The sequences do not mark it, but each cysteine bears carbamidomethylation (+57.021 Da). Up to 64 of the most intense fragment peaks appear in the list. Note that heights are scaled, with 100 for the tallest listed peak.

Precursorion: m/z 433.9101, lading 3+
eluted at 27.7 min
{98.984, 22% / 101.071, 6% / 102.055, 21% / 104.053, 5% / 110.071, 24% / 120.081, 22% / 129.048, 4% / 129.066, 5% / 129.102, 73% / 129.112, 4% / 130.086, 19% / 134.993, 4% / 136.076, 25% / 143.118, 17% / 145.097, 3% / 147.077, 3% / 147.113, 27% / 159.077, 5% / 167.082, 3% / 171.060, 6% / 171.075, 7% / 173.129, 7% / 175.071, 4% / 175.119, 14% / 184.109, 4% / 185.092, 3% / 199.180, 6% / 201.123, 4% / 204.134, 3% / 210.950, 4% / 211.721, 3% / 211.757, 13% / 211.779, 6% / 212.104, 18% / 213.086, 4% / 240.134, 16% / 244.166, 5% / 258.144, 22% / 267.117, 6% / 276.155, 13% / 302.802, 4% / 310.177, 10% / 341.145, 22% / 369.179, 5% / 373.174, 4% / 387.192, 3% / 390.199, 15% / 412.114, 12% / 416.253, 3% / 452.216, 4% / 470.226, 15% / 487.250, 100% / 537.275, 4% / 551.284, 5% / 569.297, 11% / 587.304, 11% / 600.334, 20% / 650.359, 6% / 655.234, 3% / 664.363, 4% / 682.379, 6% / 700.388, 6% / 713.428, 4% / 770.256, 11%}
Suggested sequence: EKETVIIPNEK 99%
Modifications: none
Formula: C57H98N14O20
Calculated mass: 1298.7082 Da
Precursor error: +0.2 ppm
Share of listed intensity explained: 61%
Bond coverage: 8 of 10
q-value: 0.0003
Taxon: Homo sapiens
Measured neutral mass: 1298.708 Da
Peak labels: a1 at 102.055 | y1-H2O at 129.102 | y1-NH3 at 130.086 | y1 at 147.113 | int. TV-CO at 173.129 | int. PN-CO at 184.109 | b3-H2O^2 at 185.092 | int. TV at 201.123 | int. PN at 212.104 | b2-H2O at 240.134 | b2 at 258.144 | y2 at 276.155 | int. PNE at 341.145 | b3-H2O at 369.179 | y3-NH3 at 373.174 | b3 at 387.192 | y3 at 390.199 | b4-H2O at 470.226 | y4 at 487.250 | b5-H2O at 569.297 | b5 at 587.304 | y5 at 600.334 | precursor^2 at 650.359 | b6-H2O at 682.379 | b6 at 700.388 | y6 at 713.428

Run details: Organism(s): Homo sapiens. Recorded for this sample: material: left anterior descending coronary artery, proximal segment. For digestion, trypsin was used. Measured on Q Exactive HF (HCD).